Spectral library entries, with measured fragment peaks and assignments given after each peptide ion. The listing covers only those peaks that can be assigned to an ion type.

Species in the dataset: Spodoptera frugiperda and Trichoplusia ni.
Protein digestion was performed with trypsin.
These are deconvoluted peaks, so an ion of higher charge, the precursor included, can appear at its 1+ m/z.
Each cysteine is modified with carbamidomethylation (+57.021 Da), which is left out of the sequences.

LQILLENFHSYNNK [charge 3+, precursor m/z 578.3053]
    110.072 ... 333 immonium H
    120.081 ... 386 immonium F
    129.102 ... 407 y1-18
    130.086 ... 145 y1-17
    136.076 ... 125 immonium Y
    147.113 ... 251 y1
    199.181 ... 999 internal IL-28
    214.155 ... 142 a2
    215.139 ... 216 internal LE-28
    225.123 ... 296 b2-17
    227.176 ... 597 internal IL
    242.150 ... 769 b2
    243.134 ... 77 internal LE
    244.093 ... 51 internal EN
    244.130 ... 50 y2-17
    261.156 ... 127 y2
    285.135 ... 46 internal FH
    338.208 ... 72 b3-17
    355.233 ... 84 b3
    357.176 ... 103 internal LEN
    375.201 ... 100 y3
    486.207 ... 51 internal NFHS
    538.264 ... 98 y4
    608.267 ... 43 y5-17
    689.834 ... 49 y11^2+
    745.327 ... 43 y6-17
    762.351 ... 254 y6
    909.425 ... 84 y7
    1006.433 ... 81 y8-17
    1023.466 ... 200 y8
    1134.494 ... 122 y9-18
    1152.507 ... 235 y9
    1248.576 ... 305 y10-17
    1265.594 ... 257 y10
Match confidence: confident, 99%

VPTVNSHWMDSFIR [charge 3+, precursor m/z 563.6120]
    110.072 ... 656 immonium H
    120.081 ... 999 immonium F
    158.093 ... 87 y1-17
    159.092 ... 524 immonium W
    169.134 ... 323 a2
    171.113 ... 237 internal PT-28
    173.129 ... 358 internal TV-28
    175.119 ... 554 y1
    181.097 ... 132 internal PT-18
    197.129 ... 278 b2
    199.108 ... 203 internal PT
    201.124 ... 174 internal TV
    225.099 ... 122 internal SH
    522.305 ... 537 y4
    636.307 ... 89 internal PTVNSH
    637.332 ... 292 y5
    746.849 ... 129 y12^2+
    768.371 ... 619 y6
    954.450 ... 851 y7
    1091.510 ... 424 y8
    1178.545 ... 139 y9
    1292.584 ... 380 y10
    1391.649 ... 240 y11
Match confidence: confident, 99%

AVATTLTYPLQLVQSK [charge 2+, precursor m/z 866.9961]
    129.103 ... 304 y1-18
    130.087 ... 207 y1-17
    136.076 ... 369 immonium Y
    143.118 ... 441 a2
    147.113 ... 267 y1
    155.082 ... 133 internal AT-18
    171.113 ... 539 b2
    173.092 ... 208 internal AT
    183.149 ... 170 internal PL-28
    197.128 ... 108 internal TL-18
    211.144 ... 165 internal PL
    215.139 ... 188 internal TL
    228.134 ... 116 internal VQ
    234.146 ... 159 y2
    242.151 ... 342 b3
    254.150 ... 145 internal VAT-18
    272.161 ... 123 internal VAT
    325.187 ... 196 b4-18
    339.203 ... 466 internal PLQ
    343.198 ... 122 b4
    344.193 ... 142 y3-18
    345.176 ... 146 y3-17
    362.205 ... 220 y3
    426.234 ... 188 b5-18
    461.275 ... 187 y4
    551.354 ... 176 internal PLQLV
    912.552 ... 999 y8
    1075.615 ... 406 y9
    1176.668 ... 320 y10
    1289.752 ... 99 y11
Match confidence: confident, 99%

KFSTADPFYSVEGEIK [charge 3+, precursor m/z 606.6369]
    120.081 ... 999 immonium F
    129.102 ... 321 y1-18
    130.086 ... 119 y1-17
    136.076 ... 988 immonium Y
    147.113 ... 254 y1
    159.113 ... 102 internal SV-28
    169.098 ... 57 internal SV-18
    187.108 ... 65 internal SV
    201.124 ... 89 internal VE-28
    217.134 ... 146 internal PF-28
    229.119 ... 69 internal VE
    245.129 ... 94 internal PF
    260.197 ... 212 y2
    298.102 ... 47 internal EGE-18
    316.114 ... 120 internal EGE
    446.260 ... 177 y4
    535.287 ... 120 b5
    557.290 ... 48 y5-18
    575.303 ... 245 y5
    632.301 ... 111 b6-18
    650.314 ... 465 b6
    674.375 ... 131 y6
    747.369 ... 57 b7
    761.404 ... 378 y7
    894.435 ... 247 b8
    924.467 ... 225 y8
Match confidence: confident, 99%

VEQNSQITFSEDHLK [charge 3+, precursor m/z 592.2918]
    110.072 ... 527 immonium H
    120.081 ... 814 immonium F
    129.102 ... 298 y1-18
    130.086 ... 196 y1-17
    147.113 ... 334 y1
    201.123 ... 999 a2
    229.119 ... 407 b2
    260.197 ... 134 y2
    312.129 ... 158 internal QNS-18
    330.141 ... 263 internal QNS
    357.177 ... 118 b3
    366.177 ... 271 internal DHL
    397.256 ... 385 y3
    469.167 ... 168 internal SEDH
    512.285 ... 174 y4
    540.240 ... 163 b5-18
    558.252 ... 179 b5
    641.327 ... 135 y5
    728.354 ... 674 y6
    857.412 ... 110 y7-18
    875.426 ... 554 y7
    976.474 ... 733 y8
    1089.557 ... 239 y9
Match confidence: confident, 99%

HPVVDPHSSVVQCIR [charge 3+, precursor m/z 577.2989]
    110.072 ... 999 immonium H
    158.092 ... 74 y1-17
    175.119 ... 328 y1
    207.125 ... 110 a2
    217.134 ... 74 b4^2+
    235.119 ... 745 b2
    316.177 ... 177 b3-18
    411.224 ... 180 internal PVVD
    530.273 ... 424 b5-18
    548.281 ... 201 b5
    645.336 ... 71 b6
    675.360 ... 135 y5
    861.463 ... 174 y7
    930.486 ... 86 y8-18
    948.493 ... 494 y8
    1067.546 ... 118 y9-18
    1085.558 ... 203 y9
    1182.606 ... 173 y10
Match confidence: confident, 99%